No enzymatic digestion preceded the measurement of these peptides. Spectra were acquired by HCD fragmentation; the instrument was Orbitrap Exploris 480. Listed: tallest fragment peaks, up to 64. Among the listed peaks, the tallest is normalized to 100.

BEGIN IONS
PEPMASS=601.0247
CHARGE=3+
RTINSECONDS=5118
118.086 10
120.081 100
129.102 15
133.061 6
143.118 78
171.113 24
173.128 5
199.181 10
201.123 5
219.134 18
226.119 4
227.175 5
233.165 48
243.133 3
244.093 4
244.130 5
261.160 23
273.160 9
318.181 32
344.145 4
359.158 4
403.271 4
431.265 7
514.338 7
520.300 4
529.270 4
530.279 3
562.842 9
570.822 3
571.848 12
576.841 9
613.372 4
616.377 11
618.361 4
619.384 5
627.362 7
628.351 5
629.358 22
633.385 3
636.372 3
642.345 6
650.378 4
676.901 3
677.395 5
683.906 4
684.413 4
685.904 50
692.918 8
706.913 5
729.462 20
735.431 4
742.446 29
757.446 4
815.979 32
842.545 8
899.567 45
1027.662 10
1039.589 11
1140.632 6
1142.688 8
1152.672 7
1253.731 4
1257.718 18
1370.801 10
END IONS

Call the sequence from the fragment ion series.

The precursor ion (m/z 601.0247, charge 3+) has a neutral mass of 1800.052 Da.

The y series is read from the C-terminus and starts from water plus a proton (19.018):
y1 118.086: +99.068 = V
y2 219.134: +101.048 = T
y ion 616.377: +397.243 = a gap, not read here
y ion 729.462: +113.085 = L/I
y ion 842.545: +113.083 = L/I
y ion 899.567: +57.022 = G
y ion 1027.662: +128.095 = K
y ion 1142.688: +115.026 = D
y ion 1257.718: +115.030 = D
y ion 1370.801: +113.083 = L/I
Whole peptide (MH+) minus the last y ion: 430.26 = a gap, not read here

b ladder as read from the N-terminus, with a proton (1.007) as the base:
b2 171.113: +170.106 = a gap that may be A + V, or G + L/I (this step gives no order)
b3 318.181: +147.068 = F
b4 431.265: +113.084 = L/I

These steps get as far as [170.106 Da]FLLDDKGLL[397.243 Da]TV, leaving the gaps open. I and L are not distinguished.

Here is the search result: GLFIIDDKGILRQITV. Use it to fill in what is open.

- GL: calculated 170.106, observed 170.106
- RQI: calculated 397.244, observed 397.243
Total: 1800.051 Da calculated, 1800.052 Da from the precursor.

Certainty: 99%
Explained peaks:
* 118.086 = y1
* 219.134 = y2
* 616.377 = y5
* 729.462 = y6
* 842.545 = y7
* 899.567 = y8
* 1027.662 = y9
* 514.338 = y9++
* 1142.688 = y10
* 571.848 = y10++
* 1257.718 = y11
* 629.358 = y11++
* 1370.801 = y12
* 685.904 = y12++
* 742.446 = y13++
* 815.979 = y14++
* 171.113 = b2
* 318.181 = b3
* 431.265 = b4
* 735.431 = b13++
* 201.123 = y2-H2O
* 562.842 = y10-H2O++
* 676.901 = y12-H2O++
* 677.395 = y12-NH3++
* 143.118 = a2
* 403.271 = a4
* 199.181 = int(II-CO)
* 227.175 = int(II)
* 233.165 = int(LF-CO)
* 244.130 = int(DK)
* 261.160 = int(LF)
* 344.145 = int(IDD)
* 359.158 = int(DDK)
* 120.081 = immonium F